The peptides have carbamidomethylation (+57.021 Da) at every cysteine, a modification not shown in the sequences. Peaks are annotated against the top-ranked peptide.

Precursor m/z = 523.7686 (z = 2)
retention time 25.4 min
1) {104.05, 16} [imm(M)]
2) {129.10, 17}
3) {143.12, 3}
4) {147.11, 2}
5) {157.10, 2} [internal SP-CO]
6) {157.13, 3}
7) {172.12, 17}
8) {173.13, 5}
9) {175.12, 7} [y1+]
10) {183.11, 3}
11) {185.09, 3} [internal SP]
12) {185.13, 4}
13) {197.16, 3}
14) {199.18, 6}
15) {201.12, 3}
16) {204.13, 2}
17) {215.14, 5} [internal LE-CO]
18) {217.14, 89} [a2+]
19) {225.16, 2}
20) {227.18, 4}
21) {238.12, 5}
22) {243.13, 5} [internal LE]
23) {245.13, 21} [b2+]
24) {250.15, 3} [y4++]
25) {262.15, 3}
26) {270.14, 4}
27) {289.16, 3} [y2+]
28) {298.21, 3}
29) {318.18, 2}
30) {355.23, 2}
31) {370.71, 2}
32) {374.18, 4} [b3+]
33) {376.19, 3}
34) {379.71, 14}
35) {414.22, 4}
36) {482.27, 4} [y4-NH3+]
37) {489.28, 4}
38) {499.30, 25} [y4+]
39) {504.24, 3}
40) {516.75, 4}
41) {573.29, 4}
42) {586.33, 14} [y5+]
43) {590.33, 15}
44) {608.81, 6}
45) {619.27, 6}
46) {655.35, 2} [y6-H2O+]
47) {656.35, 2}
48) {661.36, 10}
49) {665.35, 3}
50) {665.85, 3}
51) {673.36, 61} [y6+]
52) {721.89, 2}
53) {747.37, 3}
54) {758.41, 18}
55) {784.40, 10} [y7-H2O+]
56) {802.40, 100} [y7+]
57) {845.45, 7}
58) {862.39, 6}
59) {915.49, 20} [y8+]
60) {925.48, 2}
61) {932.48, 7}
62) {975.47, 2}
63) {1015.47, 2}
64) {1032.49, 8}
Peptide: MLESSPLNR
Assignment confidence: high
Modified residues: none
Formula: C43H75N13O15S
Calculated monoisotopic mass: 1045.5226 Da
Mass error: +0.0 ppm
Matched intensity: 63%
Bond coverage: 7 of 8
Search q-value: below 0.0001
Neutral mass: 1045.523 Da
Residues the ladder does not order: P6-L7
Another precursor seems to contribute: LSSPATLNSR/2 at m/z 523.28, with b2+ 201.12; y2+ 262.15; y3+ 376.19; y4+ 489.28; y5+ 590.33; y6+ 661.36; y7+ 758.41; y8+ 845.45; y9+ 932.48

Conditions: Taxon: Flavobacterium johnsoniae UW101. The sample: strain: UW101; extract: SDS-PAGE gel bands, trypsin digest. Digest: trypsin. The experiment used Orbitrap Fusion Lumos as its mass spectrometer.